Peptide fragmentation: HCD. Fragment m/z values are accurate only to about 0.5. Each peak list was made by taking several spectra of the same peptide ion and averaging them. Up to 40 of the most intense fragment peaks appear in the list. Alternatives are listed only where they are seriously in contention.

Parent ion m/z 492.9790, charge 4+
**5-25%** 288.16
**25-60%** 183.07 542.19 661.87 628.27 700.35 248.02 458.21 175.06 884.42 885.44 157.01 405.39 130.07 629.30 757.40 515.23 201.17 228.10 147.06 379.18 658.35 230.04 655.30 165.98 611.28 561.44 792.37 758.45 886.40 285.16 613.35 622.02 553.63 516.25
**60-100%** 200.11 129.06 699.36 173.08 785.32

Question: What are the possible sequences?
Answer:
1) AQSDNMTDKWHIYMTK - 0.99

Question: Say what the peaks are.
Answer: 147.06 = y(1) +K | 248.02 = y(2) +T | 379.18 = y(3) +M | 542.19 = y(4) +Y | 655.30 = y(5) +I | 792.37 = y(6) +H | 553.63 = y(8) 2+ +KW | 611.28 = y(9) 2+ +D | 661.87 = y(10) 2+ +T | 200.11 = b(2) +AQ | 129.06 = y(1)-H2O

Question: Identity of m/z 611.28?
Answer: The annotation at m/z 611.28 is y(9) 2+, which stands for the last 9 residues (DKWHIYMTK), charge 2+.

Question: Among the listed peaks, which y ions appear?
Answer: y1, y2, y3, y4, y5, y6, y8, y9 and y10.